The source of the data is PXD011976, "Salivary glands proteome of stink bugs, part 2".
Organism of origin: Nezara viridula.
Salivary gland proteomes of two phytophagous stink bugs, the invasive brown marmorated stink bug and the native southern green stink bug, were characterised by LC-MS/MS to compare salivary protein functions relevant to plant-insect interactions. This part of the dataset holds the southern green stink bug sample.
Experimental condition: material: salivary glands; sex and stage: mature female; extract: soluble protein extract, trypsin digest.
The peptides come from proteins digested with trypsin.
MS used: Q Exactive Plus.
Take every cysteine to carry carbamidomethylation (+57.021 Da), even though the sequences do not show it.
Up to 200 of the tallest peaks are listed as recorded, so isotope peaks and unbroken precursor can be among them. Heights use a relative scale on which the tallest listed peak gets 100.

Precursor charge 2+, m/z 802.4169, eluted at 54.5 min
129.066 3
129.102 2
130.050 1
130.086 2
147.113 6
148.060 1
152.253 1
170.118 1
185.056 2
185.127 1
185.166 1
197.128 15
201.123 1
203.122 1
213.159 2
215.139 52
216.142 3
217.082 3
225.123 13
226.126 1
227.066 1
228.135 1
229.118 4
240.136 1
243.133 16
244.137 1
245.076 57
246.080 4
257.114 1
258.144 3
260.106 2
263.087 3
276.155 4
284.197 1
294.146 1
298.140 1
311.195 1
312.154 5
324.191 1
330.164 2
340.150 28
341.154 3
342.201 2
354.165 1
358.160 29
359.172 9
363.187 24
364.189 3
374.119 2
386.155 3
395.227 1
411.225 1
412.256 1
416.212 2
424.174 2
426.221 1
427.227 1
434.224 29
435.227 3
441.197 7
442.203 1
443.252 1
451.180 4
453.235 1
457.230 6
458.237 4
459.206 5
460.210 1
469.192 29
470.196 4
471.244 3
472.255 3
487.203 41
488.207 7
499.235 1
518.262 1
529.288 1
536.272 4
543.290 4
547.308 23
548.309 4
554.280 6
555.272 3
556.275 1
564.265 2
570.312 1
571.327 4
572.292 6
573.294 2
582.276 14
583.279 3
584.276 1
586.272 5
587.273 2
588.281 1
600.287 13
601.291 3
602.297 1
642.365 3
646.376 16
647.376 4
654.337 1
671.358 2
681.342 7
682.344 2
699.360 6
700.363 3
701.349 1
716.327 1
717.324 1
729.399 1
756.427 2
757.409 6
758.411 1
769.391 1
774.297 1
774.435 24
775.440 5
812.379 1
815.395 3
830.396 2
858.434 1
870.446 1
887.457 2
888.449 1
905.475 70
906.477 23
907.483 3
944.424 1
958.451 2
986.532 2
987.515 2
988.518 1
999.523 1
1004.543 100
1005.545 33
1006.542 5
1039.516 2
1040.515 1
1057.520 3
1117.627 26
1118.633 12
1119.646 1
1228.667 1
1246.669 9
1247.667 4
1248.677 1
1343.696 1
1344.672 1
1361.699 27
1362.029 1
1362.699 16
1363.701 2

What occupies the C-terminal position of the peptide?
Lysine, K.

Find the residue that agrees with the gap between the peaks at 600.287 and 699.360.
The separation is 99.073, consistent with valine (V) at residue mass 99.068.

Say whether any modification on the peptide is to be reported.
No, there is none to report.

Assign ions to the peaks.
ion	m/z
y1-H2O	129.102
y1-NH3	130.086
y1	147.113
int(LA)	185.127
int(IV-CO)	185.166
int(ID-CO)	201.123
int(IV)	213.159
a2	215.139
a2 isotope	216.142
int(SE)	217.082
b2-H2O	225.123
b2-H2O isotope	226.126
int(DE-H2O)	227.066
int(QV)	228.135
int(ID)	229.118
b2	243.133
b2 isotope	244.137
int(DE)	245.076
int(DE) isotope	246.080
y2-H2O	258.144
int(MQ)	260.106
y2	276.155
int(VLA)	284.197
int(EIV-H2O)	324.191
a3	330.164
b3-H2O	340.150
b3-H2O isotope	341.154
int(EIV)	342.201
b3	358.160
int(VMQ)	359.172
y3	363.187
y3 isotope	364.189
int(QVLA)	412.256
y4-H2O	416.212
y4	434.224
y4 isotope	435.227
int(DEIV)	457.230
a4	459.206
a4 isotope	460.210
b4-H2O	469.192
b4-H2O isotope	470.196
int(IDEI)	471.244
int(IVMQ)	472.255
b4	487.203
b4 isotope	488.207
y5	547.308
y5 isotope	548.309
a5	572.292
a5 isotope	573.294
b5-H2O	582.276
b5-H2O isotope	583.279
b5	600.287
b5 isotope	601.291
b5 2nd isotope	602.297
y6	646.376
y6 isotope	647.376
a6	671.358
b6	699.360
b6 isotope	700.363
y7-H2O	756.427
y7-NH3	757.409
y7-NH3 isotope	758.411
y7	774.435
y7 isotope	775.440
b7-H2O	812.379
b7	830.396
y8-H2O	887.457
y8-NH3	888.449
y8	905.475
y8 isotope	906.477
y8 2nd isotope	907.483
b8	958.451
y9-H2O	986.532
y9-NH3	987.515
y9-NH3 isotope	988.518
y9	1004.543
y9 isotope	1005.545
y9 2nd isotope	1006.542
b9-H2O	1039.516
b9-H2O isotope	1040.515
b9	1057.520
y10	1117.627
y10 isotope	1118.633
y10 2nd isotope	1119.646
y11-H2O	1228.667
y11	1246.669
y11 isotope	1247.667
y11 2nd isotope	1248.677
y12-H2O	1343.696
y12-NH3	1344.672
y12	1361.699
y12 isotope	1362.699
y12 2nd isotope	1363.701

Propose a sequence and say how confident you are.
  EIDEIVMQVLASEK 99%

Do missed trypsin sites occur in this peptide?
None were missed.

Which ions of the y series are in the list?
y1, y2, y3, y4, y5, y6, y7, y8, y9, y10, y11 and y12.

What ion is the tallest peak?
That's y9 at m/z 1004.543, in other words the last 9 residues (VMQVLASEK), charge 1+.

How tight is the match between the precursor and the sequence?
Calculated m/z: 802.4160; error: +1.1 ppm.